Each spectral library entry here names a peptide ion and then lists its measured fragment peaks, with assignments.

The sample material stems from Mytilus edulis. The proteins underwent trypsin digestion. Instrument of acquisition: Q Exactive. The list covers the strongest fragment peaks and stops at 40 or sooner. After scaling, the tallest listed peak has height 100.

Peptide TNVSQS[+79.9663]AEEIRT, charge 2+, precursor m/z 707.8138
101.071 5 immonium Q
102.055 7 y1-H2O
110.071 6
129.066 12
129.102 21
132.076 5
136.075 12
147.113 9
171.076 8
172.071 5
175.118 7
178.064 10
181.061 9
185.165 8
186.123 7
188.102 7 a2
198.088 9 b2-H2O
199.071 7 b2-NH3
216.097 100 b2
218.149 5
276.167 15 y2
289.095 11
315.165 13 b3
389.249 17 y3
518.293 16 y4
647.337 10 y5
676.310 5
686.294 5
718.373 12 y6
787.393 22 y7-H3PO4
885.374 8 y7
898.430 11
915.451 21 y8-H3PO4
984.463 6
1002.483 78 y9-H3PO4
1100.460 13 y9
1101.554 20 y10-H3PO4
1102.543 7
1199.521 5 y10
1226.549 5
Match confidence: confident